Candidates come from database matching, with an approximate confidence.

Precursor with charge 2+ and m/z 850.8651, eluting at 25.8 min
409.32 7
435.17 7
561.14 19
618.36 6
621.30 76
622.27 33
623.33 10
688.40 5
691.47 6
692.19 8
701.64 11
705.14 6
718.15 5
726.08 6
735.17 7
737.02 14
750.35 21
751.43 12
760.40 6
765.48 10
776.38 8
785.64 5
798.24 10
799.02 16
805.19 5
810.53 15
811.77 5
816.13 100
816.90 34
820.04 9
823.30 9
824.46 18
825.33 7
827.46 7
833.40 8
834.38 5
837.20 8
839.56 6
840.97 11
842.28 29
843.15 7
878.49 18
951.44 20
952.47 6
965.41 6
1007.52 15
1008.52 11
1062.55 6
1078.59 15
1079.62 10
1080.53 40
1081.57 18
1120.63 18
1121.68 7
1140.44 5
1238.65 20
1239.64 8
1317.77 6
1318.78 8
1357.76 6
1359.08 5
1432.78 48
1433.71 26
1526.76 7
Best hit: LDAYC[+57.0215]AEQEPDFSR
Posterior probability: 0.99
Formula: C72H105N19O27S
Monoisotopic mass: 1699.7148 Da
Intensity explained: 42%
Bonds covered: 10 of 13
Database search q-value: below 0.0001
Order not fixed by the main ion series: L1-D2, P10-D11, F12-S13
Fragment matches:
409.32 7 y3
435.17 7 unknown
561.14 19 unknown
618.36 6 unknown
621.30 76 y5
622.27 33 y5 iso1
623.33 10 b5
688.40 5 unknown
691.47 6 unknown
692.19 8 unknown
701.64 11 y11(2+)
705.14 6 unknown
718.15 5 unknown
726.08 6 unknown
735.17 7 unknown
737.02 14 y12(2+)
750.35 21 y6
751.43 12 y6 iso1
760.40 6 unknown
765.48 10 unknown
776.38 8 unknown
785.64 5 unknown
798.24 10 unknown
799.02 16 unknown
805.19 5 unknown
810.53 15 unknown
811.77 5 unknown
816.13 100 unknown
816.90 34 unknown
820.04 9 unknown
823.30 9 b7
824.46 18 unknown
825.33 7 unknown
827.46 7 unknown
833.40 8 unknown
834.38 5 unknown
837.20 8 unknown
839.56 6 unknown
840.97 11 unknown
842.28 29 unknown
843.15 7 unknown
878.49 18 y7
951.44 20 b8
952.47 6 b8 iso1
965.41 6 unknown
1007.52 15 y8
1008.52 11 y8 iso1
1062.55 6 b9-H2O
1078.59 15 y9
1079.62 10 y9 iso1
1080.53 40 b9
1081.57 18 b9 iso1
1120.63 18 unknown
1121.68 7 unknown
1140.44 5 unknown
1238.65 20 y10
1239.64 8 y10 iso1
1317.77 6 unknown
1318.78 8 unknown
1357.76 6 unknown
1359.08 5 unknown
1432.78 48 unknown
1433.71 26 unknown
1526.76 7 b13

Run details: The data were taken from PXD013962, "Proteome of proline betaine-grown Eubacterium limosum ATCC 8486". Sample species: Eubacterium limosum. Proteins were proteolysed with trypsin. MS/MS acquired on Orbitrap Fusion. Fragment masses are of low resolution, good to about 0.5 m/z.